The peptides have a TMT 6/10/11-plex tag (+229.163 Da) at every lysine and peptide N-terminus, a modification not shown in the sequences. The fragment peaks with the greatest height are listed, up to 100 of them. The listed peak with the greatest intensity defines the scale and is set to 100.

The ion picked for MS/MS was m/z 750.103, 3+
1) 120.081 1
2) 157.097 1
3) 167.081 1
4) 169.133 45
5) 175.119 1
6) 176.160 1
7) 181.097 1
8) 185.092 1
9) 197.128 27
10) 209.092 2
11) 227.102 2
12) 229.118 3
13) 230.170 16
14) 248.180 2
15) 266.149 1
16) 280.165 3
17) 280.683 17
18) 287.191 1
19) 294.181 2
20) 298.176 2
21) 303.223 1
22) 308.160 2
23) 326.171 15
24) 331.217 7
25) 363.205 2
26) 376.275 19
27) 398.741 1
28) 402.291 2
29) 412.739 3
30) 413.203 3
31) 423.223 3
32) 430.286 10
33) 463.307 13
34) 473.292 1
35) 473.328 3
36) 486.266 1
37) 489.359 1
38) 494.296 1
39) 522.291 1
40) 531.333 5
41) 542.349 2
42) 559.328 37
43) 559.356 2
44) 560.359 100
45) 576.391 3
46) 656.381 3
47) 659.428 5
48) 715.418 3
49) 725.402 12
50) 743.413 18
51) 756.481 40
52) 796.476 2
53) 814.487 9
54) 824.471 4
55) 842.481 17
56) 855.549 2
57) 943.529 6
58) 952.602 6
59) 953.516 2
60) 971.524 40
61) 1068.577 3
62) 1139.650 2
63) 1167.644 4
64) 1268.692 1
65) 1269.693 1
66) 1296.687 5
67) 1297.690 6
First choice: TVEPSVEPVEPVPVPSK
Probability: 99%
Theoretical neutral mass: 2247.2768 Da; Backbone bonds with an ion: 16 of 16; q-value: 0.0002; Measured neutral mass: 2247.287 Da
Assignments: 157.097 (internal-PS-CO) | 167.081 (internal-PS-H2O) | 169.133 (internal-PV-CO) | 185.092 (internal-PS) | 197.128 (internal-PV) | 209.092 (internal-EP-H2O) | 227.102 (internal-EP) | 229.118 (internal-VE) | 230.170 (tag ion) | 280.683 (y3++) | 294.181 (internal-PVP) | 303.223 (a1) | 308.160 (internal-VEP-H2O) | 326.171 (internal-VEP) | 331.217 (b1) | 376.275 (y1) | 402.291 (a2) | 413.203 (internal-VEPS) | 423.223 (internal-PVEP) | 430.286 (b2) | 463.307 (y2) | 522.291 (internal-PVEPV) | 531.333 (a3) | 542.349 (y3-H2O) | 559.328 (b3) | 560.359 (y3) | 656.381 (b4) | 659.428 (y4) | 715.418 (a5) | 725.402 (b5-H2O) | 743.413 (b5) | 756.481 (y5) | 814.487 (a6) | 824.471 (b6-H2O) | 842.481 (b6) | 855.549 (y6) | 943.529 (a7) | 952.602 (y7) | 953.516 (b7-H2O) | 971.524 (b7) | 1068.577 (b8) | 1139.650 (a9) | 1167.644 (b9) | 1268.692 (a10) | 1269.693 (a10 M+1) | 1296.687 (b10) | 1297.690 (b10 M+1)

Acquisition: The material is from Drosophila melanogaster. The sample: run type: fraction series; strain: w1118; material: thorax (skeletal muscle), male; mixed conditions: age 1 week and 8 weeks; fraction: 8. The proteins had been digested by trypsin. Run on Orbitrap Fusion, fragmented with HCD.